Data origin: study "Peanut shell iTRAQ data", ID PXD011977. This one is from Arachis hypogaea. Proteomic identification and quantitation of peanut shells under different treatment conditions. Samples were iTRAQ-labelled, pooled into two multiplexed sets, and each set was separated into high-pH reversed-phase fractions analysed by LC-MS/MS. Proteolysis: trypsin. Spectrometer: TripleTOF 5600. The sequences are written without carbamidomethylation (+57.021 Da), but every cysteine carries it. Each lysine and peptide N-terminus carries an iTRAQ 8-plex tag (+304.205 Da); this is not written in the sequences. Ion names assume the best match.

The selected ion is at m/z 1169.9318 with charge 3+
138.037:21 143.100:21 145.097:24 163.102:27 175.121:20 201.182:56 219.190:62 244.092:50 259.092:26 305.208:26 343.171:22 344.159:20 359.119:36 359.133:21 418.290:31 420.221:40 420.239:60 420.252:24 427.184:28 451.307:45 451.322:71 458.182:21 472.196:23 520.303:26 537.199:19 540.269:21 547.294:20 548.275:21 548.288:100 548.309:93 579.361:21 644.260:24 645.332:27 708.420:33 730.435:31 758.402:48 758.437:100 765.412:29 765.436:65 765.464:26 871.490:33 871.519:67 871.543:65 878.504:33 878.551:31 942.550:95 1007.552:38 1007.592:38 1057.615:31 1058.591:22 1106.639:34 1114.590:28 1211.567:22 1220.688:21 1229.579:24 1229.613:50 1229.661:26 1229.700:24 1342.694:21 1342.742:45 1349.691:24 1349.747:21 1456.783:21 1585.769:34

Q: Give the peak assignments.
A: y1 at 451.322, y3 at 708.420, y4 at 765.436, y6 at 1007.552, y7 at 1106.639, y8 at 1220.688, y9 at 1349.747, b1 at 420.239, b2 at 548.288, b4 at 758.437, b5 at 871.519, b6 at 942.550, b8 at 1114.590, b9 at 1229.613, b10 at 1342.694, b11 at 1456.783, a2 at 520.303, a4 at 730.435, int(ADG) at 244.092, int(NED) at 359.119

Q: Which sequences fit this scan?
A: DQPILADGDINEDVDMLENVELGEQK 0.99

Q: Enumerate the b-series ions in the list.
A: b1, b2, b4, b5, b6, b8, b9, b10 and b11.

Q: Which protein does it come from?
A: SART-1 family protein (Ahy_A04g021487, A0A445DKH3), residues 359 to 384.

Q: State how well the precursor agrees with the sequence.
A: From the calculated m/z, 1169.9255, an error of +5.4 ppm follows.

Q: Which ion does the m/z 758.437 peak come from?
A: That peak, m/z 758.437, is b4: the first 4 residues (DQPI), charge 1+.